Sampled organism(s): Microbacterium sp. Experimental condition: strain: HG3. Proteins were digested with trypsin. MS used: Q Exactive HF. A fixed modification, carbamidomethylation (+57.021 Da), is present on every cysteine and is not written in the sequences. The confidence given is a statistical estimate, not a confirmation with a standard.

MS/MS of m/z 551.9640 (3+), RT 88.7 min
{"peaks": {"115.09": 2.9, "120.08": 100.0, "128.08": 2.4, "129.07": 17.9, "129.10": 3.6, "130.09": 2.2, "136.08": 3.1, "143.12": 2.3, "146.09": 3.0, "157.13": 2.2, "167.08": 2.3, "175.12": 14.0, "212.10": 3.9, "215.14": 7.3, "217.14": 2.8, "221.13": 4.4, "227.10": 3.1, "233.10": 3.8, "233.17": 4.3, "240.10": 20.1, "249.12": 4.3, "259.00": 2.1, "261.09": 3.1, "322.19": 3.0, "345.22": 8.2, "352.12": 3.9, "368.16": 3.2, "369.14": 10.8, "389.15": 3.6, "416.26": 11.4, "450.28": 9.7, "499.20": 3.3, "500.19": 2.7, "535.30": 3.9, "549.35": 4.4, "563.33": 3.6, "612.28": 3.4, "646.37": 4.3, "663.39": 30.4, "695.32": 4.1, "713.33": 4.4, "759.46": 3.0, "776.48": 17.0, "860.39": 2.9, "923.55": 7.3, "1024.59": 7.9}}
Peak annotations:
120.08: imm(F)
129.10: y1-H2O
130.09: y1-NH3
215.14: LT internal
221.13: TF-CO internal
233.10: EM-CO internal
240.10: b2-NH3
249.12: TF internal
261.09: EM internal
368.16: b3-H2O
369.14: b3-NH3
389.15: QEM internal
450.28: y3
499.20: b4-H2O
549.35: y4
612.28: b5-H2O
646.37: y5-NH3
663.39: y5
713.33: b6-H2O
759.46: y6-NH3
776.48: y6
860.39: b7-H2O
923.55: y7
1024.59: y8
Peptide: QQEMLTFLNVFRK (99%)
Molecular formula: C75H120N20O20S
Monoisotopic mass: 1652.8708 Da
Precursor error: -0.4 ppm
Backbone bonds with an ion: 6 of 12
Neutral mass: 1652.870 Da
Order not fixed by the main ion series: Q1-L5, F11-K13